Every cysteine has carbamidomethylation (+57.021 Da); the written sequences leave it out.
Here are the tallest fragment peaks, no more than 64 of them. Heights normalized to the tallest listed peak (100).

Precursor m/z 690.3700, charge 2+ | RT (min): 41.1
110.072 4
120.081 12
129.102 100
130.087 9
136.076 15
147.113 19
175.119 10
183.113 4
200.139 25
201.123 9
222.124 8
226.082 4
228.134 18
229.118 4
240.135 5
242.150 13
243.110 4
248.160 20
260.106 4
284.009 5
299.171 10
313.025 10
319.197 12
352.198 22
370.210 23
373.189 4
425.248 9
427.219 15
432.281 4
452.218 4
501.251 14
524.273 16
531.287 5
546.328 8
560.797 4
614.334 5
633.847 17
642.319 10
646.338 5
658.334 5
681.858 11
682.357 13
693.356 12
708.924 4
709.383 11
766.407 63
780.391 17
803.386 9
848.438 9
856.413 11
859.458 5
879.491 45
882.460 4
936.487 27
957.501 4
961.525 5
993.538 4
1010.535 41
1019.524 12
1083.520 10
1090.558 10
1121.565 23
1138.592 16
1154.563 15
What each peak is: y1-H2O at 129.102; y7 at 766.407; y8 at 879.491; y9 at 1010.535; internal NL-CO at 200.139; b3 at 370.210; y10-NH3 at 1121.565; b3-H2O at 352.198; y2 at 248.160; y1 at 147.113; internal NL at 228.134; y11^2 at 633.847; y10 at 1138.592; Imm-Y at 136.076; b4 at 501.251; b2 at 242.150; precursor-NH3^2+i at 682.357; y3 at 319.197; precursor-NH3^2 at 681.858; y6 at 709.383; internal NLA at 299.171; y1-NH3 at 130.087; y5 at 546.328; b5 at 614.334; internal QMI at 373.189; y10-H2O^2 at 560.797; internal QM at 260.106; y4 at 432.281
What it could be:
  (ac)-AKQMIGYNLATK (prob. 99%)
Modifications: acetylation on the N-terminus
Observed mass: 1378.725 Da
Order taken from the database: none

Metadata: The biological source of the sample is Homo sapiens. Fragmentation used: HCD.